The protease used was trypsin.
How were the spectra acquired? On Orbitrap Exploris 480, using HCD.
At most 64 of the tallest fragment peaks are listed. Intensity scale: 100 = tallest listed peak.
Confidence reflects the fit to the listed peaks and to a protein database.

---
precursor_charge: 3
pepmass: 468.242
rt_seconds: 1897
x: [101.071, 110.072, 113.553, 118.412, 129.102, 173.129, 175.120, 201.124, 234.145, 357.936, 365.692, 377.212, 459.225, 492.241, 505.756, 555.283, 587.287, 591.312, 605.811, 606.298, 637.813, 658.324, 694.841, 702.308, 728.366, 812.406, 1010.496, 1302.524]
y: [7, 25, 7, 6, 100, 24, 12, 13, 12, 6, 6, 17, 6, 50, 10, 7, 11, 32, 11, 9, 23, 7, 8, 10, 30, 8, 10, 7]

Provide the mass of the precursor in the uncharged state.
1401.704 Da. Working: subtract the proton mass 1.00728 from the m/z, then multiply by 3.

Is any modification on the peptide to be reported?
Yes. Modification list: oxidation on M6.

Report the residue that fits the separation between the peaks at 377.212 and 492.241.
It works out to 115.029, which fits aspartate (D) (residue mass 115.027).

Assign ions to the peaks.
| m/z | ion |
|---|---|
| 175.12 | y1 +R |
| 377.21 | y3 +TT |
| 492.24 | y4 +D |
| 591.31 | y5 +V |
| 728.37 | y6 +H |
| 587.29 | y10++ |
| 637.81 | y11++ +T |
| 812.41 | b7 |
| 1010.50 | y9-CH4SO |
| 605.81 | y11-CH4SO++ |
| 658.32 | b6-NH3 |
| 555.28 | b10-H2O++ |
| 606.30 | b11-NH3++ |
| 173.13 | internal TV-CO |
| 201.12 | internal TV |
| 101.07 | immonium Q |
| 110.07 | immonium H |

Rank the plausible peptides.
KTVQAM(+15.99)HVDTTR (firm)